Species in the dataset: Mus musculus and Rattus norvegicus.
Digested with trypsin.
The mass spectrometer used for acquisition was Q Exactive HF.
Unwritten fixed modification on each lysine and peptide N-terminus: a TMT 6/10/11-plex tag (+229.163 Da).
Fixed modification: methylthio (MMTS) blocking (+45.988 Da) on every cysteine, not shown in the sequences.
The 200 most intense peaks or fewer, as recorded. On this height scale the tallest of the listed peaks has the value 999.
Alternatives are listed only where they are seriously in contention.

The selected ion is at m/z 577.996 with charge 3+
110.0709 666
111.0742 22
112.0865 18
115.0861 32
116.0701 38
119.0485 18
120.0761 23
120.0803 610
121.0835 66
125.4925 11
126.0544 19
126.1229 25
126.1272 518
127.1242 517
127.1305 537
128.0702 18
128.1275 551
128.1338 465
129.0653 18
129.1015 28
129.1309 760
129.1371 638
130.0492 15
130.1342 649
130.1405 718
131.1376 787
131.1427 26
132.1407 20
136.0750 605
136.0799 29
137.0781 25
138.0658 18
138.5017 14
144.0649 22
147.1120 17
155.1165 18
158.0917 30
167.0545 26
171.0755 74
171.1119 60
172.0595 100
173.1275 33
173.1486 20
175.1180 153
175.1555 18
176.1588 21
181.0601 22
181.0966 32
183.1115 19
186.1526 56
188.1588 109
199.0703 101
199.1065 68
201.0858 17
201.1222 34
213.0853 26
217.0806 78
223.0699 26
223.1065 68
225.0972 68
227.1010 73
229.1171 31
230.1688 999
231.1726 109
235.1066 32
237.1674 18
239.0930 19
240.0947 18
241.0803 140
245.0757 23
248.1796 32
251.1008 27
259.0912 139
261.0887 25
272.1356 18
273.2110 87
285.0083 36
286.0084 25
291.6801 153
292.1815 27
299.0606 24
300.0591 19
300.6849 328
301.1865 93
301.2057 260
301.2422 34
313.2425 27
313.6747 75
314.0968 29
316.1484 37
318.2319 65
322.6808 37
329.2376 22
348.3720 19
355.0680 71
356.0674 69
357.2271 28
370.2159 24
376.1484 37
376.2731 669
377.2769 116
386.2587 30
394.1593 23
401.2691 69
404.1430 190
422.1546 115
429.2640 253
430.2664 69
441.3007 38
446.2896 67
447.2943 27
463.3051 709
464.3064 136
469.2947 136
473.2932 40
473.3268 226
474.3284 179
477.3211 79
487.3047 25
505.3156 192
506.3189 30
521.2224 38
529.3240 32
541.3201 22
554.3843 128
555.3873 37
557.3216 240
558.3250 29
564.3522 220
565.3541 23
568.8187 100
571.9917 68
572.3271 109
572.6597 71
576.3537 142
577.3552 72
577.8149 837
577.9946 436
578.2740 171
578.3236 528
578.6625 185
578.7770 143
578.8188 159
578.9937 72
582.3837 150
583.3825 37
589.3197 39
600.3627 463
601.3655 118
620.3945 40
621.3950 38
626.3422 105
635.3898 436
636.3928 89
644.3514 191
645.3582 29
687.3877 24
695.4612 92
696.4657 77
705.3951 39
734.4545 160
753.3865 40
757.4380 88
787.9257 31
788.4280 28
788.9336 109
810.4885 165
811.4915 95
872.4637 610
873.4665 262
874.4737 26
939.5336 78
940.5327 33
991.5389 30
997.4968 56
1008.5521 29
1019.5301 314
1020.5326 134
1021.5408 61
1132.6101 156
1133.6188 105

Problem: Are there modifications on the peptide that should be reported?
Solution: Yes, specifically deamidation on N6.

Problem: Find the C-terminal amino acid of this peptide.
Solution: Lysine, i.e. K.

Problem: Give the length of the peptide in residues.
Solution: Residues: 11.

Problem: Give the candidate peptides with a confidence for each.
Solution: AQQSLN[Deamidated]FIHSK - near certain, 99%

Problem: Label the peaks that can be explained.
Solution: {"110.0709": "imm. H", "111.0742": "imm. H 13C", "120.0803": "imm. F", "121.0835": "imm. F 13C", "126.1229": "tag reporter", "126.1272": "tag reporter", "127.1242": "tag reporter", "127.1305": "tag reporter", "128.1275": "tag reporter", "128.1338": "tag reporter", "129.1309": "tag reporter", "129.1371": "tag reporter", "130.1342": "tag reporter", "130.1405": "tag reporter", "131.1376": "tag reporter", "131.1427": "tag reporter", "132.1407": "tag reporter 13C", "173.1275": "int. SL-CO", "183.1115": "int. SL-H2O", "201.1222": "int. SL", "225.0972": "int. HS", "229.1171": "int. LN[Deamidated]", "230.1688": "cleaved tag", "231.1726": "cleaved tag 13C", "273.2110": "a1", "291.6801": "y3-H2O 2+", "292.1815": "y3-H2O 2+ 13C", "300.6849": "y3 2+", "301.1865": "y3 2+ 13C", "301.2057": "b1", "316.1484": "int. SLN[Deamidated]", "357.2271": "y4 2+", "376.2731": "y1", "377.2769": "y1 13C", "401.2691": "a2", "429.2640": "b2", "430.2664": "b2 13C", "463.3051": "y2", "464.3064": "y2 13C", "529.3240": "a3", "557.3216": "b3", "558.3250": "b3 13C", "571.9917": "parent-H2O 3+", "572.3271": "parent-H2O 3+ 13C", "572.6597": "parent-H2O 3+ 13C2", "577.9946": "parent 3+", "578.3236": "parent 3+ 13C", "578.6625": "parent 3+ 13C2", "578.9937": "parent 3+ 13C3", "600.3627": "y3", "601.3655": "y3 13C", "626.3422": "b4-H2O", "644.3514": "b4", "645.3582": "b4 13C", "757.4380": "b5", "872.4637": "b6", "873.4665": "b6 13C", "874.4737": "b6 13C2", "991.5389": "a7", "1019.5301": "b7", "1020.5326": "b7 13C", "1021.5408": "b7 13C2", "1132.6101": "b8", "1133.6188": "b8 13C"}

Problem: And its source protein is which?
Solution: Kinectin 1 (Ktn1, A0A8I6A4W2, Rattus norvegicus), residues 1260 to 1270.

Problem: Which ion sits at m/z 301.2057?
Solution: m/z 301.2057 is identified as b1, representing the first residue (A), charge 1+.

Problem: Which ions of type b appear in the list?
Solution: b1, b2, b3, b4, b5, b6, b7 and b8.